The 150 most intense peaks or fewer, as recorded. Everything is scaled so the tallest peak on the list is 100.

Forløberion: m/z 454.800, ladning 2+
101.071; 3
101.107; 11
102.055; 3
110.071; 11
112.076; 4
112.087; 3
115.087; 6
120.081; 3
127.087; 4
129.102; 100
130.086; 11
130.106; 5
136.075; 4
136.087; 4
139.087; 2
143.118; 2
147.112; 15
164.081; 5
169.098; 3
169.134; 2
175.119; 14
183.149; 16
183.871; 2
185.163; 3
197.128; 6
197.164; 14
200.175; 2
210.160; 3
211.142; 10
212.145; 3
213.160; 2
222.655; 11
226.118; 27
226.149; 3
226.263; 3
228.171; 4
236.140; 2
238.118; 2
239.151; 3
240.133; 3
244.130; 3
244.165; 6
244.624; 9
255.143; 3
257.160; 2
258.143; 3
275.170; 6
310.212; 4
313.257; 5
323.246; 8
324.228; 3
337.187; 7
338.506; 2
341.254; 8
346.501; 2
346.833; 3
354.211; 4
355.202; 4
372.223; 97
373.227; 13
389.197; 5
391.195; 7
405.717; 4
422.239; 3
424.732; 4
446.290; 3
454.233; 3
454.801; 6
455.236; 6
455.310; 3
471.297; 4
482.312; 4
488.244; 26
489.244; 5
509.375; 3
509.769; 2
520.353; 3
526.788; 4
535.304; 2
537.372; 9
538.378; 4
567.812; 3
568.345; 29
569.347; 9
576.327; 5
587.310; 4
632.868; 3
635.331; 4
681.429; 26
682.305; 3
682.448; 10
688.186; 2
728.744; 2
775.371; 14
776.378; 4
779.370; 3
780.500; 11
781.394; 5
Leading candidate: KVIQVPPK
How sure: high, 95%
Alternative assignments: n/a
PTMs: none
Calculated mass: 907.5855 Da
Observed mass: 907.585 Da
Annotated peaks: 147.112 y1, 244.165 y2, 568.345 y5, 681.429 y6, 780.500 y7, 228.171 b2, 341.254 b3, 129.102 y1-H2O, 130.086 y1-NH3, 210.160 b2-H2O, 211.142 b2-NH3, 323.246 b3-H2O, 324.228 b3-NH3, 101.107 a1, 200.175 a2, 313.257 a3, 446.290 precursor-NH3^2+, 454.801 precursor^2+, 422.239 internal QVPP, 101.071 Imm-Q, 130.106 y1-H2O isotope, 212.145 b2-NH3 isotope, 569.347 y5 isotope

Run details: The proteins underwent trypsin digestion. Instrument | Orbitrap Exploris 480.